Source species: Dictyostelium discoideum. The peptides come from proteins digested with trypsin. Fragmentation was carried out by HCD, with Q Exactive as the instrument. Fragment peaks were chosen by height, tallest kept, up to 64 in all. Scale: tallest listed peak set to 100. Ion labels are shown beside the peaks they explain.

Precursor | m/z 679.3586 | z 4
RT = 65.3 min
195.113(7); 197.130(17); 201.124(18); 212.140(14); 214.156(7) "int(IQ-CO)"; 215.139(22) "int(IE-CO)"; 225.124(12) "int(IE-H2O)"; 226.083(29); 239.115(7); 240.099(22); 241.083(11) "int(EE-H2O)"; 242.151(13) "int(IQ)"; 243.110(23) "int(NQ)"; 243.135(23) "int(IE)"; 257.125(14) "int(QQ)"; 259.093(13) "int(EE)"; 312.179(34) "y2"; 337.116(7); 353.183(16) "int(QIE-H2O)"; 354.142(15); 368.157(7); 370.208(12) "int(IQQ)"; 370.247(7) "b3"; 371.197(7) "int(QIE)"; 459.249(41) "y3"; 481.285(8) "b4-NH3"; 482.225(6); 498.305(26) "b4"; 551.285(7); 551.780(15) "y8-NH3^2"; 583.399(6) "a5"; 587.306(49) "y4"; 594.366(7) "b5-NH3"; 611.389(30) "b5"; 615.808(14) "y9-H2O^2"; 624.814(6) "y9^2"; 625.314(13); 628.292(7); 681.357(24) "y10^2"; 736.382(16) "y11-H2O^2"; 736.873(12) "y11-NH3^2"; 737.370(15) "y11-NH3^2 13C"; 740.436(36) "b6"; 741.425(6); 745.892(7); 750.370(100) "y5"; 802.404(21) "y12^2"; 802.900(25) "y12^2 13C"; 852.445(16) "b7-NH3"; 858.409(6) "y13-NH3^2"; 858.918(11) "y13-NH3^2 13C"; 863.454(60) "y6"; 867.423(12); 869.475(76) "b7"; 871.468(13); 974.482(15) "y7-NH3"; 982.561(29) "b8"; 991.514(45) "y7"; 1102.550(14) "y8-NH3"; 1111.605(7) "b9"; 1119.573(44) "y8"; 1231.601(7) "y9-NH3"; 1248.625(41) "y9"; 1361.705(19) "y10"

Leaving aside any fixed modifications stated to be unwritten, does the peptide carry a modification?
None to report.

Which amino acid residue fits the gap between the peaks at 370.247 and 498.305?
A difference of 128.058 is observed; it matches glutamine (Q), residue mass 128.059.

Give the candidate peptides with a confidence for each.
KIQQIEELENQLEQQLYQFHR - very high